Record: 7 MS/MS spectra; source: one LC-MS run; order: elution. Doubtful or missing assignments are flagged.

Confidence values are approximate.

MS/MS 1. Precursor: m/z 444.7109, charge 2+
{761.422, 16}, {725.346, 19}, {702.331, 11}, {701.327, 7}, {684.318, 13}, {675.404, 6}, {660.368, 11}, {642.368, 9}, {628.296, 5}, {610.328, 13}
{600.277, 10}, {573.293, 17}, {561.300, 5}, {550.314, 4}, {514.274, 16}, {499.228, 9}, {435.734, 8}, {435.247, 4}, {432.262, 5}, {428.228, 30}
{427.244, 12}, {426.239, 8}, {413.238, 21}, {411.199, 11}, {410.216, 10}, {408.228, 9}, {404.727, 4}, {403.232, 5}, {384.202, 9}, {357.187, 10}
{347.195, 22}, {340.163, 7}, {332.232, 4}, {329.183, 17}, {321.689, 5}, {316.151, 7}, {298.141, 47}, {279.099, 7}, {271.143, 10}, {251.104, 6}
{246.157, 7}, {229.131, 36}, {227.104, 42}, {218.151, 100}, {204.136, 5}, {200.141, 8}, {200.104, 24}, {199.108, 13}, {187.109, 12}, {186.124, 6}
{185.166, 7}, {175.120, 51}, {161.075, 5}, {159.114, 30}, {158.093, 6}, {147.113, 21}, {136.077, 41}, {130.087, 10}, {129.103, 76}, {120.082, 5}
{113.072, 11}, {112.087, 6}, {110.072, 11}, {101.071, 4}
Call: YDYDKGK (90%)
PTMs: none
Error: +5.3 ppm
Taxon: Acididesulfobacillus acetoxydans
Ions assigned:
m/z 129.103: y(1)-H2O
m/z 130.087: y(1)-NH3
m/z 136.077: imm. Y
m/z 147.113: y(1)
m/z 186.124: y(2)-H2O
m/z 187.109: y(2)-NH3
m/z 204.136: y(2)
m/z 251.104: a(2)
m/z 279.099: b(2)
m/z 332.232: y(3)
m/z 610.328: y(5)
m/z 725.346: y(6)

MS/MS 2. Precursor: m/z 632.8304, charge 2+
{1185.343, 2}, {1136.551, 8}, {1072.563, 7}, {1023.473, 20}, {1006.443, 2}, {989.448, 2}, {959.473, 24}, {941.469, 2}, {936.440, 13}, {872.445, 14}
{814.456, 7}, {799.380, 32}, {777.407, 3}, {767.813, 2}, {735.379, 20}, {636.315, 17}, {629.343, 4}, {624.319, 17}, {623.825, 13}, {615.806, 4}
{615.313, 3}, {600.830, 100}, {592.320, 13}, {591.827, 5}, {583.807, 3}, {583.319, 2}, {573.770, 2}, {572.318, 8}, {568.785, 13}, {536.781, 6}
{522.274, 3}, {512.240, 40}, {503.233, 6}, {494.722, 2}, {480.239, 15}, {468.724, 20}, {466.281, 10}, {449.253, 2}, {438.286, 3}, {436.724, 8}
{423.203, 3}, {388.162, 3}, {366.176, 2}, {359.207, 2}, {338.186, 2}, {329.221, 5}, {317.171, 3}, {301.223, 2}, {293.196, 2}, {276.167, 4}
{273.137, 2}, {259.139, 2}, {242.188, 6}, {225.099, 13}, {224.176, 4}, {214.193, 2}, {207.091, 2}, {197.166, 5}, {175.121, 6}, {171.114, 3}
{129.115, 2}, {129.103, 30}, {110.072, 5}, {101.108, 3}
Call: KLSHYNVM(ox)TR (99%)
PTMs: oxidation on M8
Error: +5.4 ppm
Taxon: Acididesulfobacillus acetoxydans
Ions assigned:
m/z 101.108: a(1)
m/z 110.072: imm. H
m/z 129.115: imm. R
m/z 175.121: y(1)
m/z 214.193: a(2)
m/z 224.176: b(2)-H2O
m/z 225.099: internal SH
m/z 242.188: b(2)
m/z 259.139: y(2)-NH3
m/z 276.167: y(2)
m/z 301.223: a(3)
m/z 329.221: b(3)
m/z 338.186: internal LSH
m/z 359.207: y(3)-CH4SO
m/z 388.162: internal SHY
m/z 423.203: y(3)
m/z 436.724: y(7)-CH4SO++
m/z 438.286: a(4)
m/z 449.253: b(4)-NH3
m/z 466.281: b(4)
m/z 468.724: y(7)++
m/z 480.239: y(8)-CH4SO++
m/z 503.233: y(8)-H2O++
m/z 512.240: y(8)++
m/z 522.274: y(4)
m/z 536.781: y(9)-CH4SO++
m/z 568.785: y(9)++
m/z 572.318: y(5)-CH4SO
m/z 600.830: precursor-CH4SO++
m/z 623.825: precursor-H2O++
m/z 624.319: precursor-NH3++
m/z 629.343: b(5)
m/z 636.315: y(5)
m/z 735.379: y(6)-CH4SO
m/z 799.380: y(6)
m/z 872.445: y(7)-CH4SO
m/z 936.440: y(7)
m/z 959.473: y(8)-CH4SO
m/z 1006.443: y(8)-NH3
m/z 1023.473: y(8)
m/z 1072.563: y(9)-CH4SO
m/z 1136.551: y(9)

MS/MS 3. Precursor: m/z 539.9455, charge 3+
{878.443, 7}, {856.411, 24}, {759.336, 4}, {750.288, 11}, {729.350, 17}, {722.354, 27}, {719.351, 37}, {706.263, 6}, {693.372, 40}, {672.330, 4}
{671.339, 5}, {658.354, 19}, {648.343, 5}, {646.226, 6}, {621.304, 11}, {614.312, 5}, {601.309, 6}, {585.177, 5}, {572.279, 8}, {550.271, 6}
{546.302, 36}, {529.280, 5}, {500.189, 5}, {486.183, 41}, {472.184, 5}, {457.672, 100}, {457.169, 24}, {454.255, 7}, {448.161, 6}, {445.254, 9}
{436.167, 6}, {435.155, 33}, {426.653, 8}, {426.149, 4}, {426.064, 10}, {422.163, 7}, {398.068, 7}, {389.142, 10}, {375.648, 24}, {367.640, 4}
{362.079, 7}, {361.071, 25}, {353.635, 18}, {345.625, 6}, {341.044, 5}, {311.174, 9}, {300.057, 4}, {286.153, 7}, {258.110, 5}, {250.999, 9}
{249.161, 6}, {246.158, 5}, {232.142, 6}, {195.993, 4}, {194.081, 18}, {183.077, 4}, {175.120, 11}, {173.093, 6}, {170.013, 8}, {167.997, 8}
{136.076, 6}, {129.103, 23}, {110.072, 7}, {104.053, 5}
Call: LYKQDIQGSMAHAR (90%)
PTMs: none
Error: +3.3 ppm
Taxon: Acididesulfobacillus acetoxydans
Ions assigned:
m/z 104.053: imm. M
m/z 110.072: imm. H
m/z 136.076: imm. Y
m/z 175.120: y(1)
m/z 246.158: y(2)
m/z 249.161: a(2)
m/z 454.255: y(4)
m/z 648.343: b(5)
m/z 671.339: y(12)++
m/z 672.330: y(6)
m/z 722.354: b(13)++
m/z 729.350: y(7)
Probably co-isolated: EAGVTADM(ox)IR [z=2] - b(3) 258.110, y(4) 550.271, y(5) 621.304, y(8) 878.443

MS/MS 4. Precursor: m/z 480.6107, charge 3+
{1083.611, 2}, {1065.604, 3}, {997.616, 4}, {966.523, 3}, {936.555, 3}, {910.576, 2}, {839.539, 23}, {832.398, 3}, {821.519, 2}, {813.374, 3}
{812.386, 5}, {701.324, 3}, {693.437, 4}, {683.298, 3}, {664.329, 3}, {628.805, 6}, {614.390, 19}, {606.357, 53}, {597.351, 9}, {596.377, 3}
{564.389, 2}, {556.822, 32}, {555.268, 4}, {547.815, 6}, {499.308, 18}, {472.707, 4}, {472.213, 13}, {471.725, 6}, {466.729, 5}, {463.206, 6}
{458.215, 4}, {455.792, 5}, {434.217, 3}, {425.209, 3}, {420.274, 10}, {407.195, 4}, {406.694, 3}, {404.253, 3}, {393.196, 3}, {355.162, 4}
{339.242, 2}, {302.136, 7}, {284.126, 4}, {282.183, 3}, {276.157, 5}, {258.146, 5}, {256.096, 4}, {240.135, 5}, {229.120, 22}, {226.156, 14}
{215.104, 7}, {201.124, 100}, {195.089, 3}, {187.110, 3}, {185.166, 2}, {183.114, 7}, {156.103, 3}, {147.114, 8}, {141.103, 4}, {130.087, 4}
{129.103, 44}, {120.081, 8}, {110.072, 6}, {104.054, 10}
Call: DLVDSAPKPIKEK (99%)
PTMs: none
Error: +4.9 ppm
Taxon: Acididesulfobacillus acetoxydans
Ions assigned:
m/z 129.103: y(1)-H2O
m/z 130.087: y(1)-NH3
m/z 147.114: y(1)
m/z 187.110: internal VD-CO
m/z 201.124: a(2)
m/z 215.104: internal VD
m/z 226.156: internal PK
m/z 229.120: b(2)
m/z 258.146: y(2)-H2O
m/z 276.157: y(2)
m/z 284.126: internal VDS-H2O
m/z 302.136: internal VDS
m/z 339.242: internal KPI
m/z 404.253: y(3)
m/z 420.274: y(7)++
m/z 425.209: b(4)-H2O
m/z 455.792: y(8)++
m/z 499.308: y(9)++
m/z 547.815: y(10)-H2O++
m/z 556.822: y(10)++
m/z 564.389: internal PKPIK
m/z 596.377: y(5)-H2O
m/z 597.351: y(11)-H2O++
m/z 606.357: y(11)++
m/z 614.390: y(5)
m/z 693.437: internal PKPIKE
m/z 839.539: y(7)
m/z 910.576: y(8)
m/z 997.616: y(9)

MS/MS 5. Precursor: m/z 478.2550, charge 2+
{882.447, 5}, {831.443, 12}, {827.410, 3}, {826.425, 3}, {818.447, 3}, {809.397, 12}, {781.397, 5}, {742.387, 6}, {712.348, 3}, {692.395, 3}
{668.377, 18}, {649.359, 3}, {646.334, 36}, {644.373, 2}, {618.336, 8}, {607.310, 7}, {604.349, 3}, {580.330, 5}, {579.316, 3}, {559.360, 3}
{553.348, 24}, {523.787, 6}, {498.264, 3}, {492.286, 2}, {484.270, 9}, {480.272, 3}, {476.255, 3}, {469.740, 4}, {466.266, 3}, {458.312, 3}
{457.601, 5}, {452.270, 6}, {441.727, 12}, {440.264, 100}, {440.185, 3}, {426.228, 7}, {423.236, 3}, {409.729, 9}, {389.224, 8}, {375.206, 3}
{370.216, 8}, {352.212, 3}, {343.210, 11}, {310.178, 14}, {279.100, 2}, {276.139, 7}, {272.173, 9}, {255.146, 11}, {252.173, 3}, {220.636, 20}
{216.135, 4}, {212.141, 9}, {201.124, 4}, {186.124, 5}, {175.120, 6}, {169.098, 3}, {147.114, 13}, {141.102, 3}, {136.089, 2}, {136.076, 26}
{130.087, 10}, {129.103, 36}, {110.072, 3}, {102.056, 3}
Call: NVRFEYK (90%)
PTMs: none
Error: +3.3 ppm
Taxon: Acididesulfobacillus acetoxydans
Ions assigned:
m/z 102.056: imm. E
m/z 129.103: y(1)-H2O
m/z 130.087: y(1)-NH3
m/z 136.076: imm. Y
m/z 147.114: y(1)
m/z 186.124: a(2)
m/z 310.178: y(2)
m/z 352.212: b(3)-H2O
m/z 370.216: b(3)
m/z 440.185: internal FEY
m/z 469.740: precursor-NH3++
m/z 618.336: a(5)
m/z 646.334: b(5)
m/z 742.387: y(5)
m/z 781.397: a(6)
m/z 809.397: b(6)
Probably co-isolated: M(ox)KISKYDLPAPR [z=3] - y(1) 175.120, y(2) 272.173, b(2) 276.139, y(3) 343.210, b(3) 389.224, y(4) 440.264, b(4) 476.255, y(5) 553.348, b(5) 604.349, y(6) 668.377, y(7) 831.443, b(7) 882.447

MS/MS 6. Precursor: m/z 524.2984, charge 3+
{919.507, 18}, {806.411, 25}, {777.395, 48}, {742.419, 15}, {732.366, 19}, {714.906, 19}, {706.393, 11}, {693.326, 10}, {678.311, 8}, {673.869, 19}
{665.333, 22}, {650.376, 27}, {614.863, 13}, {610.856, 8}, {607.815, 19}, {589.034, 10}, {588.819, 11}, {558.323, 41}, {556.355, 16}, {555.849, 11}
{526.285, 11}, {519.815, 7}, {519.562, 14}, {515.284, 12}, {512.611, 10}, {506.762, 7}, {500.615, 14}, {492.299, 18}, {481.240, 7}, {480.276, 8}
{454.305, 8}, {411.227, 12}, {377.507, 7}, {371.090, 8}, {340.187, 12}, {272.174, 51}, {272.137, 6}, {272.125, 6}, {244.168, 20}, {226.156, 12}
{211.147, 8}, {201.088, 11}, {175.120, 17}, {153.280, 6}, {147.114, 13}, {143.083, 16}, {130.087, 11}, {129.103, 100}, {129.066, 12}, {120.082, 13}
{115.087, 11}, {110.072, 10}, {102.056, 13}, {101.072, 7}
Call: AAEALGVNQSTVVRR (90%)
PTMs: none
Error: +9.3 ppm
Taxon: Acididesulfobacillus acetoxydans
Ions assigned:
m/z 101.072: imm. Q
m/z 102.056: imm. E
m/z 115.087: a(2)
m/z 143.083: b(2)
m/z 175.120: y(1)
m/z 272.125: b(3)
m/z 480.276: y(8)++
m/z 500.615: y(14)+++
m/z 558.323: y(10)++
m/z 614.863: y(11)++
m/z 650.376: y(12)++
m/z 706.393: y(13)-NH3++
m/z 714.906: y(13)++

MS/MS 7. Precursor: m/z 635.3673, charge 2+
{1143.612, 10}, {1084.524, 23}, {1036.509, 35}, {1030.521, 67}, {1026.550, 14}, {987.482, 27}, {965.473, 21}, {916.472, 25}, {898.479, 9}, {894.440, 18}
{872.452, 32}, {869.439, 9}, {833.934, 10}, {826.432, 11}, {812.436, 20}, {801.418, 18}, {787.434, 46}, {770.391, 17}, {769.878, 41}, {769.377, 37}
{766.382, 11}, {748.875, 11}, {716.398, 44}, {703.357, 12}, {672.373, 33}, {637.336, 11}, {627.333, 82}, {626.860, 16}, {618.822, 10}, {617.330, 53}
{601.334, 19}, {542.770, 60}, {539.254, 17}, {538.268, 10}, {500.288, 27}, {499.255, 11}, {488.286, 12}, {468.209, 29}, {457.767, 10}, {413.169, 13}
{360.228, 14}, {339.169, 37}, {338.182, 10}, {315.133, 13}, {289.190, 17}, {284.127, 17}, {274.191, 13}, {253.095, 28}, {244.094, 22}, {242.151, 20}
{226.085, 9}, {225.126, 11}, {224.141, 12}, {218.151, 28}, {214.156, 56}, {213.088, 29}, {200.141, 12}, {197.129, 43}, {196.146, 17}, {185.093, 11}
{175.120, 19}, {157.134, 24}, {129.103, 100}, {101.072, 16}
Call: IIERVEALGNR (60%)
Ions assigned:
m/z 175.120: y(1)
m/z 457.767: y(8)++
m/z 626.860: precursor-NH3++
m/z 1026.550: y(9)-NH3
Probably co-isolated: QLNEAVEQAAKA [z=2] - y(2) 218.151, b(2) 242.151, y(5) 488.286, y(7) 716.398, y(8) 787.434, y(9) 916.472, y(10) 1030.521

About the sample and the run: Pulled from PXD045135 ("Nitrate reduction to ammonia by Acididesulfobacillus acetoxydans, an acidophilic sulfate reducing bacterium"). The analysed material came from Acididesulfobacillus acetoxydans. Digested with trypsin. Tandem mass spectra were obtained on Orbitrap Exploris 480 by means of HCD fragmentation.